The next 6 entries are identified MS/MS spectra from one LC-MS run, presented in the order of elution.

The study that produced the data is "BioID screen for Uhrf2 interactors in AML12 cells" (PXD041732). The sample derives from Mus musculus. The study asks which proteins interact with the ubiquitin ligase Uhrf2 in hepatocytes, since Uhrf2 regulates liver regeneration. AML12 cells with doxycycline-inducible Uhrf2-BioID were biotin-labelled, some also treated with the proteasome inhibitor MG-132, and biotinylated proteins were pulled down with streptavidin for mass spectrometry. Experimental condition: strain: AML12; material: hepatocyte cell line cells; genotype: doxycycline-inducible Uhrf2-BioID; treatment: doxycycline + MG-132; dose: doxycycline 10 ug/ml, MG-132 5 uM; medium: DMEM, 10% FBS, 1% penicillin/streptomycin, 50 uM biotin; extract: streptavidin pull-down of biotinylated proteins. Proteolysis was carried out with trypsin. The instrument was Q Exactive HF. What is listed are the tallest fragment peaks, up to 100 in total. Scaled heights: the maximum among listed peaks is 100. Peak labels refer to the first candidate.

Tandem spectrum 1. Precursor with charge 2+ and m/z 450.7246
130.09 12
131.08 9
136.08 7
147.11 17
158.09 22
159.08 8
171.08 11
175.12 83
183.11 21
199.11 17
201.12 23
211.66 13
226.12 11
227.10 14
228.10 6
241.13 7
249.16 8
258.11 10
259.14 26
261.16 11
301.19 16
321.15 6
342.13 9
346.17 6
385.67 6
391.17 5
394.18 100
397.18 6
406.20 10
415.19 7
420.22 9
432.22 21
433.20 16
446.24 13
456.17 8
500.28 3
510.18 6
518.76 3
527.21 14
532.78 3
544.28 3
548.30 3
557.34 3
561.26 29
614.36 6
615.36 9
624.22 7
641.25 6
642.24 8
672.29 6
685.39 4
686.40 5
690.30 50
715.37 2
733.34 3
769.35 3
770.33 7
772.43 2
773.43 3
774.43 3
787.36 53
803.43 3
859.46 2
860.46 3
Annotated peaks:
y1+ +K	147.11
y2+ +N	261.16
y4+ +NA	446.24
y5+ +D	561.26
y6+ +E	690.30
y7+ +P	787.36
y7++	394.18
y1-NH3+	130.09
y6-H2O+	672.29
y7-H2O+	769.35
y7-NH3+	770.33
y7-NH3++	385.67
PED internal	342.13
PEDN internal	456.17
PEDNA internal	527.21
PEDNAN internal	641.25
Proposed peptide: IPEDNANK (confidence 0.99)
Probable second peptide in the scan: EVTSASSAGGKAPGK (3+), giving y3+ 301.19, y6+ 557.34, y7+ 614.36, y8+ 685.39, y9+ 772.43, y10+ 859.46

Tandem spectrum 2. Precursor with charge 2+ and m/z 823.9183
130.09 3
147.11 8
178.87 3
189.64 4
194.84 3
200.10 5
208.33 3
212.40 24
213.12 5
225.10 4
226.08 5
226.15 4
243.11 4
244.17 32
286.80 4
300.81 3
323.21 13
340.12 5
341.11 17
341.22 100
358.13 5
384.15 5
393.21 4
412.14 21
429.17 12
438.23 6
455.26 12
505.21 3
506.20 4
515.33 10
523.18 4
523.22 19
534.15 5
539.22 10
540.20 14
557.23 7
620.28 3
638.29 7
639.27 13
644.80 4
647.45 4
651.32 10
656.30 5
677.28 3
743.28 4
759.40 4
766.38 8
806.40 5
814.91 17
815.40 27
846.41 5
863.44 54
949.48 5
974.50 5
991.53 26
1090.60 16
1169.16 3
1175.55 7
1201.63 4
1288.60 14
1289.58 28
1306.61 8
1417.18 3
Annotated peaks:
y1+ +K	147.11
y2+ +P	244.17
y3+ +P	341.22
y4+ +N	455.26
y7+ +SSH	766.38
y8+ +P	863.44
y9+ +K	991.53
y10+ +V	1090.60
b2+ +QN	243.11
b3+ +D	358.13
b4+ +A	429.17
b5+ +Q	557.23
b6+ +V	656.30
b12+	1306.61
y1-NH3+	130.09
y2-H2O+	226.15
y3-H2O+	323.21
y4-NH3+	438.23
y8-NH3+	846.41
y9-NH3+	974.50
y11-NH3+	1201.63
b2-H2O+	225.10
b2-NH3+	226.08
b3-H2O+	340.12
b3-NH3+	341.11
b4-NH3+	412.14
b5-H2O+	539.22
b5-NH3+	540.20
b6-H2O+	638.29
b6-NH3+	639.27
b11-NH3+	1175.55
b12-H2O+	1288.60
b12-NH3+	1289.58
b12-H2O++	644.80
prec-H2O++	814.91
prec-NH3++	815.40
AQ internal	200.10
PSSHN internal	523.22
PSSHNP internal	620.28
Proposed peptide: QNDAQVKPSSHNPPK (confidence 0.99)

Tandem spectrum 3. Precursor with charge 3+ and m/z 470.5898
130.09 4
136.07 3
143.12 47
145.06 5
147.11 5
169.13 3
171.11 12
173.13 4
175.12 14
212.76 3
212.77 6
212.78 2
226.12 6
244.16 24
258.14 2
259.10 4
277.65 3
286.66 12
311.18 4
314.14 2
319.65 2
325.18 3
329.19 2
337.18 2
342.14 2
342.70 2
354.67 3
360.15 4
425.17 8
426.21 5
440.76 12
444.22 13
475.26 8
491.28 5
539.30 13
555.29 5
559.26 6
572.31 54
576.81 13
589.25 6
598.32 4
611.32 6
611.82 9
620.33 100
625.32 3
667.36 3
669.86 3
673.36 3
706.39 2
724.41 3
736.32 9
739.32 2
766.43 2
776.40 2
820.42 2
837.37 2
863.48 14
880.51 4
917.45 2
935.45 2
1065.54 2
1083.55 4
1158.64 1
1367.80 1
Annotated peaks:
y1+ +R	175.12
y5++	342.70
y7+ +PV	880.51
y7++	440.76
y8++ +T	491.28
y10++ +GN	576.81
y11++ +S	620.33
y12++ +V	669.86
b2+ +AV	171.11
b3+ +S	258.14
y4-NH3+	539.30
y5-NH3+	667.36
y6-NH3+	766.43
y7-NH3+	863.48
y11-H2O++	611.32
y11-NH3++	611.82
a2+	143.12
SG internal	145.06
QP internal	226.12
SGN internal	259.10
PVQ internal	325.18
SGNT internal	360.15
PVQPQR internal	706.39
Proposed peptide: AVSGNTPVQPQRR (confidence 0.99)

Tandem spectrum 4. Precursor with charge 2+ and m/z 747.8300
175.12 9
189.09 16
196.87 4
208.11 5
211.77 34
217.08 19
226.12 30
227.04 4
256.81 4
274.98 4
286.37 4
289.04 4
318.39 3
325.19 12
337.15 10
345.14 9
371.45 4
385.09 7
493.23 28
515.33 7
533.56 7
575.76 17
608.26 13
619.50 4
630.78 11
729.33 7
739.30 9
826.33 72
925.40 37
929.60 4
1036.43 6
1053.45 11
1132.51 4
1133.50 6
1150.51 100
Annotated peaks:
y1+ +R	175.12
y5+	493.23
y6+ +D	608.26
y7+ +M	739.30
y8+ +S	826.33
y9+ +V	925.40
y10+ +Q	1053.45
y11+ +P	1150.51
y11++	575.76
b2+ +SE	217.08
b3+ +Q	345.14
y10-NH3+	1036.43
y12-H2O++	630.78
a2+	189.09
QP internal	226.12
PQV internal	325.19
Proposed peptide: SEQPQVSMDSGSSR (confidence 0.99)

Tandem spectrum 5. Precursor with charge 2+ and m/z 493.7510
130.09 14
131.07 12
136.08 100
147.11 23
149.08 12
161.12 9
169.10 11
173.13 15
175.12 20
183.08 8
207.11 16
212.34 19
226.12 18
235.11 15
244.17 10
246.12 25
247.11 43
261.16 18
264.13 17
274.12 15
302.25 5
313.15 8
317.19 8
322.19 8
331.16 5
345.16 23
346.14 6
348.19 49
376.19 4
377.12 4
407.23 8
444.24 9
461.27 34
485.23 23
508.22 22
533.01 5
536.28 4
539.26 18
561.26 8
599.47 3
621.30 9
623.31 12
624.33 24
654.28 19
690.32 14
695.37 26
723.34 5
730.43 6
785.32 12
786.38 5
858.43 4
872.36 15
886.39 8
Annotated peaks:
y1+ +K	147.11
y2+ +N	261.16
y3+ +S	348.19
y4+ +L	461.27
y5+ +Y	624.33
y6+ +A	695.37
y7+ +Y	858.43
y1-NH3+	130.09
y3-NH3+	331.16
y4-NH3+	444.24
b2-H2O+	274.12
b3-H2O+	345.16
b3-NH3+	346.14
b4-H2O+	508.22
b5-H2O+	621.30
a2+	264.13
prec-NH3++	485.23
YA-CO internal	207.11
YA internal	235.11
immonium Y	136.08
Proposed peptide: QYAYLSNK (confidence 0.99)

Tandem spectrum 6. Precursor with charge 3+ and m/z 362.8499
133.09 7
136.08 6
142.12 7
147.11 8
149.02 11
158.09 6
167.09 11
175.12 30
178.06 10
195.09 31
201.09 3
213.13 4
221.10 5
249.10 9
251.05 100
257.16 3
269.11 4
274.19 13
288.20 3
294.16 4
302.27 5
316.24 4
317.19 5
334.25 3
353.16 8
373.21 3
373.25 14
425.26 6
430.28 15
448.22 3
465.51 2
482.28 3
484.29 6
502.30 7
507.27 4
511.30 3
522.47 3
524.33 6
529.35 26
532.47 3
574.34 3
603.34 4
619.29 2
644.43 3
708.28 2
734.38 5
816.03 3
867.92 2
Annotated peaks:
y1+ +R	175.12
y2+ +V	274.19
y3+ +V	373.25
y4+ +E	502.30
y5+ +T	603.34
y6+ +M	734.38
b3+ +SQH	353.16
y1-NH3+	158.09
y2-NH3+	257.16
y4-H2O+	484.29
Proposed peptide: SQHMTEVVR (confidence 0.99)